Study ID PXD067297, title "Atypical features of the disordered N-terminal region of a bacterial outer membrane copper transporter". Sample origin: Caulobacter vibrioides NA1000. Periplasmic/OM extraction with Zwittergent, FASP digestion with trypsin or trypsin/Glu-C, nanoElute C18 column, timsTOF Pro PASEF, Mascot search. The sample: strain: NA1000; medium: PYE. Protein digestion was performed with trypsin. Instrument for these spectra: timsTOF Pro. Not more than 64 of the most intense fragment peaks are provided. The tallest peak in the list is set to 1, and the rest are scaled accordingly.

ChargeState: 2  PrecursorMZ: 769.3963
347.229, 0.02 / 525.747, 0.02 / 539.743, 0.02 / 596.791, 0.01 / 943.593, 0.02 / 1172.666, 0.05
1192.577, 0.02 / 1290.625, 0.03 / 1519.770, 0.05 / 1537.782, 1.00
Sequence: YSDNDLRDVIVTK
Probability correct: 90%
Calculated mass: 1536.7784 Da; Precursor mass error: -0.2 ppm; Bond coverage: 5 of 12; Protein's organism: Caulobacter vibrioides; Precursor neutral mass: 1536.778 Da; Cleavage: one end was not made by the enzyme; Order not shown by the fragments: Y1-D3, N4-D5, L6-V9, T12-K13
What each peak is: y3 (347.23) | y8 (943.59) | y10 (1172.67) | b9 2+ (539.74) | b11 (1290.63) | prec (1537.78)